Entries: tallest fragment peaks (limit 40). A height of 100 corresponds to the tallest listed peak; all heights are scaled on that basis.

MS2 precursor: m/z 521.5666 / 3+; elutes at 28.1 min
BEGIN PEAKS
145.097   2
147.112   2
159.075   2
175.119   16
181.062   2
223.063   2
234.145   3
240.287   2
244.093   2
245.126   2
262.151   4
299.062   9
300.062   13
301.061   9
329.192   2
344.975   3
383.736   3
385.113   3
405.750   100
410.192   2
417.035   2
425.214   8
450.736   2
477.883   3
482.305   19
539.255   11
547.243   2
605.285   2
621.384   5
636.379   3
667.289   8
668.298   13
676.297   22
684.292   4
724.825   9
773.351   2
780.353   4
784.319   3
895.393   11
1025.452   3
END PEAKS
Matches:
#1 GGPPRGEEDENYSR, 99%
Modifications: none; Cleavages seen: 8 of 13; Observed mass: 1561.678 Da; Order not fixed by the main ion series: P4-E8
Assignments:
y1+ 175.119
y2-NH3+ 245.126
y2+ 262.151
y3+ 425.214
y4+ 539.255
y11-H2O++ 667.289
y5+ 668.298
y11++ 676.297
internal-PRGEED 684.292
y12++ 724.825
b8+ 780.353
b9+ 895.393

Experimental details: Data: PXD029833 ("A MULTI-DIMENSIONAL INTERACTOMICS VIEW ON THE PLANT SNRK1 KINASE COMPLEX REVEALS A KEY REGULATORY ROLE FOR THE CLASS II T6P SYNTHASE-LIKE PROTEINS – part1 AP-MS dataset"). The sample material stems from Arabidopsis thaliana. Proteins were proteolysed with trypsin.